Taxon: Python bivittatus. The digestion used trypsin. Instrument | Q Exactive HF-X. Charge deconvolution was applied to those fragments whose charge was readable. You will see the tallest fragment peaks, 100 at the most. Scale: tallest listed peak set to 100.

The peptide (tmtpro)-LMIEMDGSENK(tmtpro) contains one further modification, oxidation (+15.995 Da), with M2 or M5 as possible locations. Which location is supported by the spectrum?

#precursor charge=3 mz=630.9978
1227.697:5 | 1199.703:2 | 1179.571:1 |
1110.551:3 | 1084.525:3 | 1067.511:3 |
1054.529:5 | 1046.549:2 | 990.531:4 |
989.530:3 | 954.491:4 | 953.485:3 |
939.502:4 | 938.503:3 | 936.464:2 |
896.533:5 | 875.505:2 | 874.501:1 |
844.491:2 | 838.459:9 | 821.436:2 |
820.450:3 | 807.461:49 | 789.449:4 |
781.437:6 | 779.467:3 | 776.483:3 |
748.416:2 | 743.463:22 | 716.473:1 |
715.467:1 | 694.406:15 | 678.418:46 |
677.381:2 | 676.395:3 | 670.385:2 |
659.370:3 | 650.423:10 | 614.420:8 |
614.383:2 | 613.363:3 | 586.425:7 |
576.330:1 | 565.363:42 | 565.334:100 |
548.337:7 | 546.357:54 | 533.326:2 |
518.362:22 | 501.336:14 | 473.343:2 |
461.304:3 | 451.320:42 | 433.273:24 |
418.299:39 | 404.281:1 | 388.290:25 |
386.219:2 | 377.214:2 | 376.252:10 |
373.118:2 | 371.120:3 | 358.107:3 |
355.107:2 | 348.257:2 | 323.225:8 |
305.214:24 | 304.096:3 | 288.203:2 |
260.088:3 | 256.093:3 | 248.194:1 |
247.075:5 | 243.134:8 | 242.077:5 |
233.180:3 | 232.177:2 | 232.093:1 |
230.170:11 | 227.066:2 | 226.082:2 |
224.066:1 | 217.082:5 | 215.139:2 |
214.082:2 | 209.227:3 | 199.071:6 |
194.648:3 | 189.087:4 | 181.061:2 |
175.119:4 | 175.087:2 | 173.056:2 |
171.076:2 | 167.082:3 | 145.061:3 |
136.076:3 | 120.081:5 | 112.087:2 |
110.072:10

The modification is located at M2, i.e. (tmtpro)-LM(ox)IEMDGSENK(tmtpro). Compatible with b2 at 565.334, b3 at 678.418 and b4 at 807.461: M2. Not compatible: M5.

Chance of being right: 0.99
What each peak is:
- 145.061: internal-GS
- 173.056: internal-DG
- 189.087: internal-SE-28
- 199.071: internal-SE-18
- 215.139: internal-IE-28
- 217.082: internal-SE
- 242.077: internal-DGS-18
- 243.134: internal-IE
- 247.075: internal-MD
- 260.088: internal-DGS
- 304.096: internal-MDG
- 305.214: whole tag
- 418.299: b1
- 451.320: y1
- 501.336: b2-64
- 548.337: y2-17
- 565.334: b2
- 565.363: y2
- 614.420: b3-64
- 650.423: a3
- 676.395: y3-18
- 677.381: y3-17
- 678.418: b3
- 694.406: y3
- 743.463: b4-64
- 779.467: a4
- 781.437: y4
- 789.449: b4-18
- 807.461: b4
- 820.450: y5-18
- 821.436: y5-17
- 838.459: y5
- 874.501: b5-64
- 936.464: y6-17
- 938.503: b5
- 953.485: y6
- 989.530: b6-64
- 990.531: b6-64 iso1
- 1046.549: b7-64
- 1084.525: y7
- 1110.551: b7
- 1179.571: b8-18